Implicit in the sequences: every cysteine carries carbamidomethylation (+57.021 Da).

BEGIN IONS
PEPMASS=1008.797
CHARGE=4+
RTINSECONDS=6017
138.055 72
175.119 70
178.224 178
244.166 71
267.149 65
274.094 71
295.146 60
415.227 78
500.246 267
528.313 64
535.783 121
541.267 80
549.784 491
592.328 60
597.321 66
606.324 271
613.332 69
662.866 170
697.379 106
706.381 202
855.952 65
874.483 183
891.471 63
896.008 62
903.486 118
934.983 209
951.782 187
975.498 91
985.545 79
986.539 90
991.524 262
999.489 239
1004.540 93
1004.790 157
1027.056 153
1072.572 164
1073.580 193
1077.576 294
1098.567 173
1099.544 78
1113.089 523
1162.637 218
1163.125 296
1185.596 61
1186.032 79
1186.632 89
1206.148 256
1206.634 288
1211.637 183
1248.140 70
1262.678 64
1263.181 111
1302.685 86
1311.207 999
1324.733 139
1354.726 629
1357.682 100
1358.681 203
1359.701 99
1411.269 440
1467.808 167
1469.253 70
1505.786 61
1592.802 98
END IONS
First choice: VRSGESPTANVLLSPLSVATALSALSLGAEQRTESNIHR
Posterior probability: 90%
Mods: none
Calculated monoisotopic mass: 4031.1400 Da
Matched intensity: 71%
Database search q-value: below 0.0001
Protein's organism: Bos taurus
Stretches of unproven order: V1-T8, A9-N10, L25-H38
What each peak is:
175.119: y1
855.952: y15^2+
891.471: y16^2+
934.983: y17^2+
991.524: y18^2+
1027.056: y19^2+
1077.576: y20^2+
1113.089: y21^2+
1162.637: y22^2+
1206.148: y23^2+
1262.678: y24^2+
1311.207: y25^2+
874.483: y25^3+
1354.726: y26^2+
903.486: y26^3+
1411.269: y27^2+
1467.808: y28^2+
1073.580: y31^3+
999.489: b10
500.246: b10^2+
1098.567: b11
549.784: b11^2+
1211.637: b12
606.324: b12^2+
1324.733: b13
662.866: b13^2+
706.381: b14^2+
1302.685: y25-NH3^2+
541.267: b11-NH3^2+
597.321: b12-H2O^2+
697.379: b14-H2O^2+
1004.540: p-NH3^4+
1004.790: p-NH3^4+ 13C
1263.181: y24^2+ 13C

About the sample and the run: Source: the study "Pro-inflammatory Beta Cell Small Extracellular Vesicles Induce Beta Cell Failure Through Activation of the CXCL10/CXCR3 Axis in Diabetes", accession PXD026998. The analysed material came from Mus musculus. Conditions of this sample: strain: MIN6; material: small extracellular vesicles from beta cells; treatment: pro-inflammatory cytokines. Cleaved with trypsin. The spectra come from Orbitrap Fusion Lumos, and fragmentation was by HCD.